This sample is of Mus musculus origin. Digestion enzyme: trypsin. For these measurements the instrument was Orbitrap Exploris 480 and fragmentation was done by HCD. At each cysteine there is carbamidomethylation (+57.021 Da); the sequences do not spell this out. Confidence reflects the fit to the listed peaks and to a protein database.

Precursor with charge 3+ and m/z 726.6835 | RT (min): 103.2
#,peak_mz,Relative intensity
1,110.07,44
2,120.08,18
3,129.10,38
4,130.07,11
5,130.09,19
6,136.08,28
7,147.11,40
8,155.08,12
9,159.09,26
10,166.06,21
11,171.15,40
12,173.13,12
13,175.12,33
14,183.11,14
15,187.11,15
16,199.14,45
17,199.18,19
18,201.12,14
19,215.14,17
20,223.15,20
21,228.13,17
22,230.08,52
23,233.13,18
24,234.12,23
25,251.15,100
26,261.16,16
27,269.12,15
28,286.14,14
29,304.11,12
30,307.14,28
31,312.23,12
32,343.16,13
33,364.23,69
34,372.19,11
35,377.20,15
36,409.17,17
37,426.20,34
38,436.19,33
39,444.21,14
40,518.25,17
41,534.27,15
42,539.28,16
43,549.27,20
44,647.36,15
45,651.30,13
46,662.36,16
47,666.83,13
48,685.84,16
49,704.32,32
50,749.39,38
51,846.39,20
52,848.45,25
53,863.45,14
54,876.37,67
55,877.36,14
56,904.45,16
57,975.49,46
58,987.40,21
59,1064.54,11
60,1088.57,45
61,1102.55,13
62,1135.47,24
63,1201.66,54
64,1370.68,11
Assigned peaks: y(1)-H2O (129.10) | y(1)-NH3 (130.09) | y(1) (147.11) | y(3) (436.19) | y(4) (549.27) | y(5) (662.36) | y(12)^2 (666.83) | y(6) (749.39) | y(7) (848.45)
Call: MTANSVLEPGNSEVSLICEK
Match confidence: 90%
Modified residues: only the fixed ones
Precursor mass error: -2.6 ppm
Intensity explained: 15%
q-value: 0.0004
From protein: RNA-binding protein Ro60 (RO60, O08848)
Neutral mass: 2177.029 Da
Order taken from the database: M1-E8, P9-E13, C18-E19
Probably co-isolated: DNLTLWTSDMQGDGEEQNK, charge 3, m/z 727.65; its peaks: b(2) (230.08) | y(2) (261.16) | b(3) (343.16) | b(4) (444.21) | y(4) (518.25) | y(6) (704.32) | y(8) (876.37) | y(10) (1135.47)